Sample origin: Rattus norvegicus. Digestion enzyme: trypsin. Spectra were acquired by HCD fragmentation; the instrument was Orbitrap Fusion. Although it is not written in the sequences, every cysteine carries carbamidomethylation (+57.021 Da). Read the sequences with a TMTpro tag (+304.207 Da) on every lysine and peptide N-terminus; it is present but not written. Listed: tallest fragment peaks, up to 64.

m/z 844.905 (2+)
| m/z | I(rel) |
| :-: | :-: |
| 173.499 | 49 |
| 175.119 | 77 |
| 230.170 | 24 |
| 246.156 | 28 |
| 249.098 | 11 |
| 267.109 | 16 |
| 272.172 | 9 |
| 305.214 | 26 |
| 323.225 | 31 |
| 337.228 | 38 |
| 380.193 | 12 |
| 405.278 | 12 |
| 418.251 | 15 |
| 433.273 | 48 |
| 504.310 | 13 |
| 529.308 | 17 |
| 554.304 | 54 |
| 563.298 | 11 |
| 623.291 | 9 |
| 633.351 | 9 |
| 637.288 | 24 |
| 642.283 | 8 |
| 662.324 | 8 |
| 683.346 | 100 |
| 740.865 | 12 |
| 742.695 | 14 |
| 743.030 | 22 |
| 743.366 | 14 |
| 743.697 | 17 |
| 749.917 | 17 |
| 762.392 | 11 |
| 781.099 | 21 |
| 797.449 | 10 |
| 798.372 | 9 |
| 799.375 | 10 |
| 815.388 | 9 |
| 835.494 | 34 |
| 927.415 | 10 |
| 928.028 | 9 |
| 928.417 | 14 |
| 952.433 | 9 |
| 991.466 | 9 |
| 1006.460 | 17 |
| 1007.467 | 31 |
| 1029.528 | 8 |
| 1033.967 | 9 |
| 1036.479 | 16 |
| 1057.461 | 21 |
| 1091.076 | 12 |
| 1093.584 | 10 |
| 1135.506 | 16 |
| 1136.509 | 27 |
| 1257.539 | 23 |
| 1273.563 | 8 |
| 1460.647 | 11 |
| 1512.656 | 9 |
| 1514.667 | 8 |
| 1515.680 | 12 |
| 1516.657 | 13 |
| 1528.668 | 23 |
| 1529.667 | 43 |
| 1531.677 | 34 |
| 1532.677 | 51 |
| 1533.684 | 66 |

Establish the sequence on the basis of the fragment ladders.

The precursor ion (m/z 844.905, charge 2+) has a neutral mass of 1687.795 Da.

In the y series, reading runs from the C-terminus and begins at water plus a proton (19.018):
y1 175.119: +156.101 = R
y? 554.304: +379.185 = a stretch of undetermined residues
y? 683.346: +129.042 = E
y? 798.372: +115.026 = D
y? 927.415: +129.043 = E
Last y ion to MH+: 761.39 = a stretch of undetermined residues

Stepping through the b ions from the N-terminus, beginning from a proton (1.007):
b1 433.273: +432.266 = Q with the terminal +304.21
b2 504.310: +71.037 = A
b3 633.351: +129.041 = E
b4 762.392: +129.041 = E
b6 1006.460: +244.068 = possibly D + E
b7 1135.506: +129.046 = E

What the steps support is QAEEEDE[gap 379.185]R; they leave the rest open.

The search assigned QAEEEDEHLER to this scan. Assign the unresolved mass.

379.185: HLE, 379.186 by calculation
Peptide mass: 1687.797 Da (calculated).

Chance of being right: 0.99
Fragment ions: {"y5+": 683.346, "y1+": 175.119, "y4+": 554.304, "b1+": 433.273, "cleaved tag": 305.214, "b6+": 1006.460, "b7+": 1135.506, "b2+": 504.310, "a1+": 405.278, "int EHL": 380.193, "b4+": 762.392, "y7+": 927.415, "y6+": 798.372, "b3+": 633.351}